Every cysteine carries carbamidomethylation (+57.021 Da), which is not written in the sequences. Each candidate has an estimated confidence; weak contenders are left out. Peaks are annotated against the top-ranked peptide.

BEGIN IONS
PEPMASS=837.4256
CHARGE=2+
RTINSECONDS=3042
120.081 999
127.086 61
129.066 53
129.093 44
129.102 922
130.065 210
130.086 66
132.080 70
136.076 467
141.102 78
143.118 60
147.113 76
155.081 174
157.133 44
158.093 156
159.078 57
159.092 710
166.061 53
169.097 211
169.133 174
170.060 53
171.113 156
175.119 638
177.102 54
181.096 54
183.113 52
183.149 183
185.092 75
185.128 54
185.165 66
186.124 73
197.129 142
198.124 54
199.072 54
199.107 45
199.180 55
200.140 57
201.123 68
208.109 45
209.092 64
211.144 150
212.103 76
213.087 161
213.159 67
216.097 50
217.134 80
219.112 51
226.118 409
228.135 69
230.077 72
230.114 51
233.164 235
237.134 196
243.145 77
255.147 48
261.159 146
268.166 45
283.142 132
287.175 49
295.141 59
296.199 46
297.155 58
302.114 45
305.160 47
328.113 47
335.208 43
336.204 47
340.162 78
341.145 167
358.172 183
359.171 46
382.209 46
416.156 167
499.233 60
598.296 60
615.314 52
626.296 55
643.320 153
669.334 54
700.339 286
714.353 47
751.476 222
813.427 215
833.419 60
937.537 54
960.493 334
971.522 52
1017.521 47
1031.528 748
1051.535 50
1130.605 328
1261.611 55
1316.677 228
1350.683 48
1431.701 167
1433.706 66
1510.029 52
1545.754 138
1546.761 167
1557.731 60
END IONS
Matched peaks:
175.119	y1
700.339	y6
813.427	y7
960.493	y8
1130.605	y10
1316.677	y11
1431.701	y12
1545.754	y13
243.145	b2
358.172	b3
643.320	b5
714.353	b6
1031.528	b9
158.093	y1-NH3
305.160	y2-NH3
226.118	b2-NH3
340.162	b3-H2O
341.145	b3-NH3
626.296	b5-NH3
129.066	int. GA
143.118	int. VA-CO
159.078	int. AS
171.113	int. VA
216.097	int. GAS
219.112	int. AF
230.077	int. ND
233.164	int. FL-CO
261.159	int. FL
302.114	int. DW
416.156	int. NDW
120.081	Imm-F
136.076	Imm-Y
159.092	Imm-W
1546.761	y13 isotope
Candidate: KNDWVAFLGASYFR (prob. 0.99)
Modified residues: none | Formula: C80H112N20O20 | Precursor error: +0.3 ppm | Measured neutral mass: 1672.837 Da | Stretches of unproven order: A10-F13

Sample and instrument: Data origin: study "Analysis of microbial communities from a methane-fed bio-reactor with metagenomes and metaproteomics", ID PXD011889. Urea lysis with sonication, reduction/alkylation, two-step trypsin digestion, high-pH reverse-phase fractionation pooled into four fractions; nanoLC (EASY-nLC 1000) C18 gradient, NSI, Q Exactive Plus data-dependent MS/MS (top 20). The sample: organism: bioreactor microbial community (Methylocystis, Pseudoxanthomonas, Meiothermus); treatment: methane with selenate as electron acceptor. The sample was digested using trypsin. Precursors were fragmented using HCD; instrument: Q Exactive Plus.